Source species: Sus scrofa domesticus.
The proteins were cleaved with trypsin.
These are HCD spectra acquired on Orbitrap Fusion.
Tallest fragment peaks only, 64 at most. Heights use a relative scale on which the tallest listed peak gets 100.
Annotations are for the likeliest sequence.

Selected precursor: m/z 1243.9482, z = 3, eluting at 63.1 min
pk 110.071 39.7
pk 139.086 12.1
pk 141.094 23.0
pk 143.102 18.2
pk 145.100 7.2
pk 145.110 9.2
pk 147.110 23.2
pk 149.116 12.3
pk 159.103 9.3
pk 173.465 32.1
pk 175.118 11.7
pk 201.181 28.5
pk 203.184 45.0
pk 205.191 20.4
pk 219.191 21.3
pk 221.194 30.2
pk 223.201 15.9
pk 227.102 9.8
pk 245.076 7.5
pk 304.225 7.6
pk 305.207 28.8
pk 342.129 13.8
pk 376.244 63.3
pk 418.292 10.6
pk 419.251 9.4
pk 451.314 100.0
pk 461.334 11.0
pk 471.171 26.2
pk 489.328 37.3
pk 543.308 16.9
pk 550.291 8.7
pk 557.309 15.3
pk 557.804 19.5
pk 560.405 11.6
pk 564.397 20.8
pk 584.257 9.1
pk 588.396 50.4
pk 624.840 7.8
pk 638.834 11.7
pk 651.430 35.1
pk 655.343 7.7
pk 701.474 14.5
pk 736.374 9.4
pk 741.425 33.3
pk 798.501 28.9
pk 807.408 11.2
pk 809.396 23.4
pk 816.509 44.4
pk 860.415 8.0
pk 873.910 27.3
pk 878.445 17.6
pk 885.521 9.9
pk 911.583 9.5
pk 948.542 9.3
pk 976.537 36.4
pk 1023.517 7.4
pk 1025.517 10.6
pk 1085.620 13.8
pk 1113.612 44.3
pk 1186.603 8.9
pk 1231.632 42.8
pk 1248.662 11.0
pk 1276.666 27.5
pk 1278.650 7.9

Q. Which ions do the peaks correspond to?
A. 451.314 [y(1)], 564.397 [y(2)], 651.430 [y(3)], 798.501 [y(4)], 911.583 [y(5)], 376.244 [b(1)], 489.328 [b(2)], 588.396 [b(3)], 701.474 [b(4)], 816.509 [b(5)], 976.537 [b(6)], 1113.612 [b(7)], 557.309 [b(7) 2+], 1276.666 [b(8)], 638.834 [b(8) 2+], 809.396 [b(11) 2+], 873.910 [b(12) 2+], 461.334 [a(2)], 560.405 [a(3)], 948.542 [a(6)], 1248.662 [a(8)], 227.102 [int(PE)], 245.076 [int(ED)], 342.129 [int(PED)], 471.171 [int(PEDE)], 584.257 [int(PEDEI)], 110.071 [Imm-H]

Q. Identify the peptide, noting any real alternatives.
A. [iTRAQ8plex]-ALVLDC[Carbamidomethyl]HYPEDEIGQEDEAQSDIFSIK[iTRAQ8plex]
Conf.: 0.99
Could also be: none in contention

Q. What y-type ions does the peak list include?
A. y1, y2, y3, y4 and y5.

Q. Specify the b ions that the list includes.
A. b1, b2, b3, b4, b5, b6, b7, b8, b11 and b12.

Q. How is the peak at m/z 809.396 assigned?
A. The ion at m/z 809.396 is b(11) 2+, corresponding to the first 11 residues (ALVLDCHYPED), charge 2+.